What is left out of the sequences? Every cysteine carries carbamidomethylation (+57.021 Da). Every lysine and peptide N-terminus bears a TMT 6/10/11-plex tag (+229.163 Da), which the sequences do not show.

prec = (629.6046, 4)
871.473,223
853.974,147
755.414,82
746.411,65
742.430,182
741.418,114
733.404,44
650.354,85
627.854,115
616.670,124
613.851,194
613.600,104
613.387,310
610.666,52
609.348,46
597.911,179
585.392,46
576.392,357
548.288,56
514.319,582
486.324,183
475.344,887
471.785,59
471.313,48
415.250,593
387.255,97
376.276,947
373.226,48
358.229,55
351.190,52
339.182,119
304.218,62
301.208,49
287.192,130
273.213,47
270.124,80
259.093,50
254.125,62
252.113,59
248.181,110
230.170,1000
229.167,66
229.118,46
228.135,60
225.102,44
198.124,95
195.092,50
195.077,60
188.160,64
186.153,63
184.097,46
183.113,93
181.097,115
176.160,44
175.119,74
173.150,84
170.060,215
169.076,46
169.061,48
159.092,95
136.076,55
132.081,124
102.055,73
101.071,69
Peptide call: GQVVEEINRPGTPM[+15.9949]WTVK (prob. 80%)
Fragment ions:
101.071	imm Q
102.055	imm E
159.092	imm W
228.135	internal QV
229.118	internal VE
230.170	cleaved tag
259.093	internal EE
287.192	b1
373.226	y4-NH3²⁺
376.276	y1
387.255	a2
415.250	b2
475.344	y2
486.324	a3
514.319	b3
576.392	y3
585.392	a4
613.387	b4
613.600	precursor-CH4SO⁴⁺
613.851	precursor-CH4SO⁴⁺ M+1
627.854	b9²⁺
742.430	b5
746.411	b12-H2O²⁺
755.414	b12²⁺
871.473	b6

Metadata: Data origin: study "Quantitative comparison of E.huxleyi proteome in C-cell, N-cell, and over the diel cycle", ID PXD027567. Sample origin: Emiliania huxleyi. Quantitative TMT proteomics of whole-cell Emiliania huxleyi proteome over a 24 hour light/dark cycle, and comparing calcifying C-cells with non-calcifying N-cells. The design samples time points across the diel cycle. The peptides come from proteins digested with trypsin. MS instrument: Q Exactive HF | fragmentation: HCD.